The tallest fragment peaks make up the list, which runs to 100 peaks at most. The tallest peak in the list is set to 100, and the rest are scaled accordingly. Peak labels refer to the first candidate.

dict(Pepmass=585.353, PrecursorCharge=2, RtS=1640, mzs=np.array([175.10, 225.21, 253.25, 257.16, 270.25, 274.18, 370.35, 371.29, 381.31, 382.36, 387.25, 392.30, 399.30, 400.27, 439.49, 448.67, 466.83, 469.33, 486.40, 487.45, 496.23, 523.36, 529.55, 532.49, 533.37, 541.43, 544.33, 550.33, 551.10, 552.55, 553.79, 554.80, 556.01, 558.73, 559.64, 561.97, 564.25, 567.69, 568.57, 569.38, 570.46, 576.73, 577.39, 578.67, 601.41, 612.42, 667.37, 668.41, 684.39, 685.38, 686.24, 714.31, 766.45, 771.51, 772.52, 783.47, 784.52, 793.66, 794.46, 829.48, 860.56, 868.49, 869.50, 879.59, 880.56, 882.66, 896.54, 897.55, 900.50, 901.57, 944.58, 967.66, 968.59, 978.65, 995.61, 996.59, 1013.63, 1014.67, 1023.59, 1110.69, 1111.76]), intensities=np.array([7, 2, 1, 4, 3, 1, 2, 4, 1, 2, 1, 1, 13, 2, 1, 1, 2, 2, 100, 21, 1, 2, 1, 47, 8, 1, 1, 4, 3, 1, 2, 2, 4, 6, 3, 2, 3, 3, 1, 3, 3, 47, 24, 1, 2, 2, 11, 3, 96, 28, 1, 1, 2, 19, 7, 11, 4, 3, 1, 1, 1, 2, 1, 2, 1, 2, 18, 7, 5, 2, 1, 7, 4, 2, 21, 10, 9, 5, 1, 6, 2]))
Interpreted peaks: 175.10 y1 +R; 486.40 y4 +VLV; 601.41 y5 +D; 771.51 y7 +GL; 900.50 y8 +E; 1013.63 y9 +L; 270.25 b2 +RL; 399.30 b3 +E; 569.38 b5 +GL; 684.39 b6 +D; 783.47 b7 +V; 896.54 b8 +L; 995.61 b9 +V; 257.16 y2-NH3; 469.33 y4-NH3; 667.37 b6-NH3; 879.59 b8-NH3; 978.65 b9-NH3; 371.29 a3; 967.66 a9; 576.73 prec-H2O^2; 400.27 b3 M+1; 487.45 y4 M+1; 668.41 b6-NH3 M+1; 685.38 b6 M+1; 772.52 y7 M+1; 784.52 b7 M+1; 880.56 b8-NH3 M+1; 897.55 b8 M+1; 901.57 y8 M+1; 1014.67 y9 M+1
Rank 1: RLEGLDVLVR, 0.99
Formula: C51H92N16O15; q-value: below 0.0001

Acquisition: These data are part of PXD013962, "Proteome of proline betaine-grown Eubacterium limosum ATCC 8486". The sample analysed here came from Eubacterium limosum. Anaerobic cultures harvested at OD600 0.45; cryogrinding, RIPA and urea/thiourea lysis, TCA precipitation, trypsin digestion; 2D LC (high-pH C18, 8 fractions, then low-pH C18) on Orbitrap Fusion with CID/ETD ion-trap MS2. The sample was digested using trypsin. Instrument for these spectra: Orbitrap Fusion. The fragment scans are low resolution (about ±0.5 m/z).